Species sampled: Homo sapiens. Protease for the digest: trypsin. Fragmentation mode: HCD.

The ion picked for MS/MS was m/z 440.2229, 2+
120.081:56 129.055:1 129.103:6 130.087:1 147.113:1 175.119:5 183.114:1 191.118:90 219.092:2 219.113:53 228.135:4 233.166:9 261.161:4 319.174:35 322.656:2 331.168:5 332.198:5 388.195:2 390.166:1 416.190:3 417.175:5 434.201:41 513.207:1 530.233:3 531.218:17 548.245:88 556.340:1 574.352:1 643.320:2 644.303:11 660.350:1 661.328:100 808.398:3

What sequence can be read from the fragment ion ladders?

The precursor ion (m/z 440.2229, charge 2+) has a neutral mass of 878.431 Da.

Reading from the C-terminal end, the y series starts at water plus a proton (19.018):
y1 175.119: +156.101 = R
y3 319.174: +144.055 = a gap, perhaps G + S
y4 434.201: +115.027 = tentatively D
y5 548.245: +114.044 = N
y6 661.328: +113.083 = L/I
y7 808.398: +147.070 = F
Mass difference, last y ion to MH+: 71.04 = A

The b series goes from the N-terminus, and its starting value is a proton (1.007):
b2 219.113: +218.106 = a gap, perhaps A + F
b3 332.198: +113.085 = L/I

From these steps alone: AFLN[115.027 Da][144.055 Da]R. L stands for leucine or isoleucine, which have the same mass.

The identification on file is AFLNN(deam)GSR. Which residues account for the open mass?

The gap of 115.027 is N(deam), calculated 115.027.
The gap of 144.055 is GS, calculated 144.053.
Total: 878.425 Da calculated, 878.431 Da from the precursor.

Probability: 0.99
Matched peaks:
| m/z | ion |
|---|---|
| 120.08 | immonium F |
| 175.12 | y1+ |
| 191.12 | a2+ |
| 219.11 | b2+ |
| 228.14 | internal LN |
| 233.17 | internal FL-CO |
| 261.16 | internal FL |
| 319.17 | y3+ |
| 322.66 | y6-NH3++ |
| 331.17 | y6++ |
| 332.20 | b3+ |
| 416.19 | y4-H2O+ |
| 417.18 | y4-NH3+ |
| 434.20 | y4+ |
| 530.23 | y5-H2O+ |
| 531.22 | y5-NH3+ |
| 548.25 | y5+ |
| 643.32 | y6-H2O+ |
| 644.30 | y6-NH3+ |
| 661.33 | y6+ |
| 808.40 | y7+ |